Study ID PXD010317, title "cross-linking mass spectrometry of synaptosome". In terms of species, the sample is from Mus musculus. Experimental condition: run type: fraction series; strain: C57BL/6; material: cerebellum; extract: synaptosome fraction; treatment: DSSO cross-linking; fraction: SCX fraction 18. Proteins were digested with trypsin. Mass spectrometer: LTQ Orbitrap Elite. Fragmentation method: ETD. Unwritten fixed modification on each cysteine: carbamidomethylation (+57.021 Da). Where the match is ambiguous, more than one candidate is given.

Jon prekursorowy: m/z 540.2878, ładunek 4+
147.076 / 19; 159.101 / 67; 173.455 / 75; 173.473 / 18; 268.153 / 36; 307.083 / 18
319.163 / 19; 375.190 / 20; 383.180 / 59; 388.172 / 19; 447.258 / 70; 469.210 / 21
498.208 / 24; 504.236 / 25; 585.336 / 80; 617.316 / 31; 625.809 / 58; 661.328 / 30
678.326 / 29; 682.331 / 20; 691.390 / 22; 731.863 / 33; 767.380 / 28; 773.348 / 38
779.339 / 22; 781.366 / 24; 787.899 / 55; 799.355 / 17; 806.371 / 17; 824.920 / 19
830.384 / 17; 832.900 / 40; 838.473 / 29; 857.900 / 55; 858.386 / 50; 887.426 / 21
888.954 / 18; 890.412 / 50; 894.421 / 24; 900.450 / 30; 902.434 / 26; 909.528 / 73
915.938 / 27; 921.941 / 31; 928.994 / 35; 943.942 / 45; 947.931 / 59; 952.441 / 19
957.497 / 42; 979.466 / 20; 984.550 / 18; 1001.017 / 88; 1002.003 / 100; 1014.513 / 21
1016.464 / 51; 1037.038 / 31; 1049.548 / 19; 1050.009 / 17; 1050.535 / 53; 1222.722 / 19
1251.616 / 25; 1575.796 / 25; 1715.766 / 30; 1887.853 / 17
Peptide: AASGAPLRPATVLGTMEM(ox)GRR (confidence 60%); AASGAPLRPATVLGTM(ox)EMGRR (confidence 30%)
Same sequence; the site is what is uncertain.
Source protein: Aflatoxin B1 aldehyde reductase member 2 (Akr7a2, Q8CG76)
Ion assignments for the leading candidate: {"z(1)": 159.101, "z(6)": 779.339, "z(8)^2+": 469.210, "z(11)^2+": 625.809, "z(12)^2+": 661.328, "z(14)^2+": 787.899, "c(7)": 585.336, "c(10)": 909.528, "c(13)": 1222.722, "c(20)^2+": 1001.017, "z(11)+H": 1251.616}